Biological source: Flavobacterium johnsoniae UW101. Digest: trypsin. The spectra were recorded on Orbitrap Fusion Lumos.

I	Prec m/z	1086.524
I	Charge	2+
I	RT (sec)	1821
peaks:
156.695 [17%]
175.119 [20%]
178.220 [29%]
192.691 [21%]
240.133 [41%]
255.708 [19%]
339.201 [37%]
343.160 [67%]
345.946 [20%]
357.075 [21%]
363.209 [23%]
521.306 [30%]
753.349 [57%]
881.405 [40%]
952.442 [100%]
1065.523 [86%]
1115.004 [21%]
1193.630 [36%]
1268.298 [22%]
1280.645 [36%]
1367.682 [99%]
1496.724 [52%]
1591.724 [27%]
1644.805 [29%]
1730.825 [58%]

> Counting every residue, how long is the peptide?
It has 19 residues.

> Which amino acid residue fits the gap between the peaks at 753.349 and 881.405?
The residue matching the gap of 128.056 is glutamine (Q), residue mass 128.059.

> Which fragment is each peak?
175.119 y(1) +R; 753.349 y(6); 881.405 y(7) +Q; 952.442 y(8) +A; 1065.523 y(9) +L; 1193.630 y(10) +K; 1280.645 y(11) +S; 1367.682 y(12) +S; 1496.724 y(13) +E; 1730.825 y(15) +SF; 343.160 b(3) +IDN

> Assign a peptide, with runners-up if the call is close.
IDNVSFESSKLAQYQSEAR [99%]

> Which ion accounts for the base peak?
m/z 952.442 = y(8); the last 8 residues (AQYQSEAR), charge 1+.